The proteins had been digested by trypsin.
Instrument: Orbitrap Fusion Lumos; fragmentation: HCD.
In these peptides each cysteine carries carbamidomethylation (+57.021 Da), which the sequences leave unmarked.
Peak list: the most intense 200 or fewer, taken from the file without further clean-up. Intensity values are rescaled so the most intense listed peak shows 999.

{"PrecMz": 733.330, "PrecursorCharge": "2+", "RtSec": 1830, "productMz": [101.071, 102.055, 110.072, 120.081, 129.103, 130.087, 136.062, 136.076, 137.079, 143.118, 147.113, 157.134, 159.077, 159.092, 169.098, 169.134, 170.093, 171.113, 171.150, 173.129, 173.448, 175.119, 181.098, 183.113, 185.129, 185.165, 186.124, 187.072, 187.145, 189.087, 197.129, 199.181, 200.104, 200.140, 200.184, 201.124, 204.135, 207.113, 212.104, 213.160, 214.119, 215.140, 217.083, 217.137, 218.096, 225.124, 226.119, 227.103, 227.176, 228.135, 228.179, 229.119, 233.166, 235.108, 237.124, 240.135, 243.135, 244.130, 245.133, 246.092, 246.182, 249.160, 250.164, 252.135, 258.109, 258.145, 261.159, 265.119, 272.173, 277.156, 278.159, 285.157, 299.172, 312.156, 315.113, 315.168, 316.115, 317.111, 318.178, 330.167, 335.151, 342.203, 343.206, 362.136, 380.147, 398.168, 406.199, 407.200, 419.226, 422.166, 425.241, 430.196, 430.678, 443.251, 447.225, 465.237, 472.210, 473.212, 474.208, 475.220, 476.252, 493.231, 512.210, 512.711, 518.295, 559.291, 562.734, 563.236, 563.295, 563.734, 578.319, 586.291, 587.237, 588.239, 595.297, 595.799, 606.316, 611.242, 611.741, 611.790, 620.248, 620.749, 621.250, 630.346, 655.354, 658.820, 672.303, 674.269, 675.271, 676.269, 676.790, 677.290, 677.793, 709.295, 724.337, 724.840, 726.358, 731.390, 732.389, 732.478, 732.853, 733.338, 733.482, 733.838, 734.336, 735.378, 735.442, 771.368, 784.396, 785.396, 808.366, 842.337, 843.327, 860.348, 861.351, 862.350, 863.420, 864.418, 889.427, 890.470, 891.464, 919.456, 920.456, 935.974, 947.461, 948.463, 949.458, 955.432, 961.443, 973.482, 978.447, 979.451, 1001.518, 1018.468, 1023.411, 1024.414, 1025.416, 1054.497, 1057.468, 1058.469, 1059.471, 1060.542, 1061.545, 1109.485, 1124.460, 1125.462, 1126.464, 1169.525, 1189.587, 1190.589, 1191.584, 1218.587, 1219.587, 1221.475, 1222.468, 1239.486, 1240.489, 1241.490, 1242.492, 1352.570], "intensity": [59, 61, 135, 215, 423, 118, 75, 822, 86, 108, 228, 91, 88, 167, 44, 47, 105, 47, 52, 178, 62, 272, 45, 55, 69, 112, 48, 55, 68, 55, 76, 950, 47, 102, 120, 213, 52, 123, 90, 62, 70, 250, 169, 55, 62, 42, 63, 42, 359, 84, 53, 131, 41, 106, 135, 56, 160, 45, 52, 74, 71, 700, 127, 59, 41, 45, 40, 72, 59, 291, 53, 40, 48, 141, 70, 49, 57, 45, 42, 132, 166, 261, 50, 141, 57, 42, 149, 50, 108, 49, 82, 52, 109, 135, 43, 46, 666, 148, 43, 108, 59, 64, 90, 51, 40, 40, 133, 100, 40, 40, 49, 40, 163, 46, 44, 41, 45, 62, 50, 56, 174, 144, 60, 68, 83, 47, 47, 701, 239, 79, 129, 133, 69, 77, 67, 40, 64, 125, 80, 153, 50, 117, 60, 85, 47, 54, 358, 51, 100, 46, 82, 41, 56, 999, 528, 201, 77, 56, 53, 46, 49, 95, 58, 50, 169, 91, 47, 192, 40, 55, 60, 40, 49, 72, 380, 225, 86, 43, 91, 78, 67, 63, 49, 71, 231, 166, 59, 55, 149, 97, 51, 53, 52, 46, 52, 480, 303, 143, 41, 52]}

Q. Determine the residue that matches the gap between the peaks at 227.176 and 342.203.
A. The peaks are 115.027 apart, matching aspartate (D) with residue mass 115.027.

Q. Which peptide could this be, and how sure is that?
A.
- ILDTYWSDHCR (prob. 0.99)

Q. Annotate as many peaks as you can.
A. 175.119 [y1], 335.151 [y2], 472.210 [y3], 587.237 [y4], 674.269 [y5], 860.348 [y6], 430.678 [y6^2], 1023.411 [y7], 512.210 [y7^2], 1124.460 [y8], 562.734 [y8^2], 1239.486 [y9], 620.248 [y9^2], 1352.570 [y10], 676.790 [y10^2], 227.176 [b2], 342.203 [b3], 443.251 [b4], 606.316 [b5], 842.337 [y6-18], 843.327 [y6-17], 422.166 [y6-17^2], 1221.475 [y9-18], 1222.468 [y9-17], 611.242 [y9-18^2], 425.241 [b4-18], 199.181 [a2], 578.319 [a5], 189.087 [DT-28 internal], 201.124 [LD-28 internal], 217.083 [DT internal], 229.119 [LD internal], 237.124 [TY-28 internal], 265.119 [TY internal], 312.156 [LDT-18 internal], 330.167 [LDT internal], 362.136 [DTY-18 internal], 380.147 [DTY internal], 493.231 [LDTY internal], 110.072 [immonium H], 136.076 [immonium Y], 159.092 [immonium W], 137.079 [immonium Y+i], 200.184 [a2+i], 228.179 [b2+i], 343.206 [b3+i], 473.212 [y3+i], 512.711 [y7^2+i], 563.236 [y8^2+i], 563.734 [y8^2+2i], 588.239 [y4+i], 611.741 [y9-18^2+i], 620.749 [y9^2+i], 621.250 [y9^2+2i], 675.271 [y5+i], 676.269 [y5+2i], 677.290 [y10^2+i], 677.793 [y10^2+2i], 861.351 [y6+i], 862.350 [y6+2i], 1024.414 [y7+i], 1025.416 [y7+2i], 1125.462 [y8+i], 1126.464 [y8+2i], 1240.489 [y9+i], 1241.490 [y9+2i], 1242.492 [y9+3i]
Looks chimeric with: YIELYEHVTGNK/2 at m/z 733.37, with 147.113 [y1], 261.159 [y2], 277.156 [b2], 318.178 [y3], 406.199 [b3], 419.226 [y4], 518.295 [y5], 655.354 [y6], 784.396 [y7], 947.461 [y8], 1060.542 [y9], 1189.587 [y10]